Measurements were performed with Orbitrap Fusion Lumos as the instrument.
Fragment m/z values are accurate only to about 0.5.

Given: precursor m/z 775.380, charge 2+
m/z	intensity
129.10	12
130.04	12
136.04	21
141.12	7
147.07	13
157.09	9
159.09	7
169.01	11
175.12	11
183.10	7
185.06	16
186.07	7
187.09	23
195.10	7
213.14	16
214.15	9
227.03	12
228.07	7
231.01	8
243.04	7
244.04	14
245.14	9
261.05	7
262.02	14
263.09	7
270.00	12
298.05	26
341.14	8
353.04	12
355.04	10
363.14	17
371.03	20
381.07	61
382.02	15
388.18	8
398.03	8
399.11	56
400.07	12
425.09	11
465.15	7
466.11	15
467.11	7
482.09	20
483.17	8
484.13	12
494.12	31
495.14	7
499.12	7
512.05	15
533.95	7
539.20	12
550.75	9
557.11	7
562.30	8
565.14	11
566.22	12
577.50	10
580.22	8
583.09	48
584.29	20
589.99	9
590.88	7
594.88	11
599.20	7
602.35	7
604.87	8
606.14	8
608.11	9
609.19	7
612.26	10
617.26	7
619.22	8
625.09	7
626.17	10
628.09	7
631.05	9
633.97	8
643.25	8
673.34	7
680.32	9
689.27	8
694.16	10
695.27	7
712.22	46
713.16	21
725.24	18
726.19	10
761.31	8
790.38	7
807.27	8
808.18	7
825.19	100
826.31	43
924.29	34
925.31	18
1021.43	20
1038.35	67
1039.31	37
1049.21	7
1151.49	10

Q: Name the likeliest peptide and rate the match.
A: (-nh3)-QGETLNVLETGYSR - high

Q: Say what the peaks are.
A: 136.04: imm Y, 169.01: b(2), 175.12: y(1), 244.04: y(2)-H2O, 262.02: y(2), 270.00: a(3), 298.05: b(3), 371.03: a(4), 381.07: b(4)-H2O, 399.11: b(4), 400.07: b(4) 13C, 425.09: y(3), 465.15: y(4)-NH3, 482.09: y(4), 483.17: y(4) 13C, 484.13: a(5), 494.12: b(5)-H2O, 512.05: b(5), 565.14: y(5)-H2O, 583.09: y(5), 608.11: b(6)-H2O, 626.17: b(6), 694.16: y(6)-H2O, 712.22: y(6), 713.16: y(6) 13C, 725.24: b(7), 726.19: b(7) 13C, 807.27: y(7)-H2O, 825.19: y(7), 826.31: y(7) 13C, 924.29: y(8), 925.31: y(8) 13C, 1038.35: y(9), 1039.31: y(9) 13C, 1151.49: y(10)

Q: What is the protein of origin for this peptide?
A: Extracellular matrix protein 1 (Ecm1, Q61508), residues 225 to 238.